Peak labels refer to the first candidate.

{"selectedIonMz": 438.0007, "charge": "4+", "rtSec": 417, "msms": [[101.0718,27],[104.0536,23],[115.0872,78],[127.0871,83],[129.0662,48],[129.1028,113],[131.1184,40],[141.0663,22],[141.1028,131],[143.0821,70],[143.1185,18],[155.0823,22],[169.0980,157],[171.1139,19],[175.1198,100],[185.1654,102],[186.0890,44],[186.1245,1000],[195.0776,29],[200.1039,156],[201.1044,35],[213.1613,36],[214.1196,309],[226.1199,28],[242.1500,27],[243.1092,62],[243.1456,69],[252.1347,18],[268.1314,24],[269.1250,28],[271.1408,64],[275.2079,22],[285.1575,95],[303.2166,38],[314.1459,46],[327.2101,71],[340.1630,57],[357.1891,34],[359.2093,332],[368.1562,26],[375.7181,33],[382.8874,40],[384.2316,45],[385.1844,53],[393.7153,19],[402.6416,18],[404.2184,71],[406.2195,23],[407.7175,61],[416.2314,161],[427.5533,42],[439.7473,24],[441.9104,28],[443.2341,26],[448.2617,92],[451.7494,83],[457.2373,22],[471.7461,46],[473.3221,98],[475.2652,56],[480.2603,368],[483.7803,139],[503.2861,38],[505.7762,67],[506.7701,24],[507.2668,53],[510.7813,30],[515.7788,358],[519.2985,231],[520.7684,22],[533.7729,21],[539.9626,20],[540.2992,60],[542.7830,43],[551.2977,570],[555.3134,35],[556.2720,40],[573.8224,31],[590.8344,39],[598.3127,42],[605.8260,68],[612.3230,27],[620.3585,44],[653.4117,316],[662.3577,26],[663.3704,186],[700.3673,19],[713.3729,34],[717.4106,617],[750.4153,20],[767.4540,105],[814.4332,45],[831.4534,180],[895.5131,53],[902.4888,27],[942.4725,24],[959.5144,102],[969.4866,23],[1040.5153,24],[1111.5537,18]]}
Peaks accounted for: y(2) at 303.2166; y(4) at 475.2652; y(5) at 612.3230; y(6) at 713.3729; y(6)²⁺ at 357.1891; y(9)²⁺ at 505.7762; y(11)²⁺ at 598.3127; y(12)²⁺ at 662.3577; y(12)³⁺ at 441.9104; y(14)³⁺ at 503.2861; b(2) at 242.1500; y(1)-H2O at 129.1028; immonium Q at 101.0718
Suggested sequence: LQALKGQPTVTHDGRK
Confidence: 0.90
Precursor mass error: +2.5 ppm; Matched intensity: 6%; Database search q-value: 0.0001

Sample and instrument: The origin of the sample is Acididesulfobacillus acetoxydans. Recorded for this sample: strain: DSM 29876; material: cells; medium: anoxic basal medium with glycerol and yeast extract; time: mid-exponential phase; treatment: sulfate as electron acceptor (20 mM sulfate). Proteolysis: trypsin. Mass spectrometer Orbitrap Exploris 480, fragmentation HCD.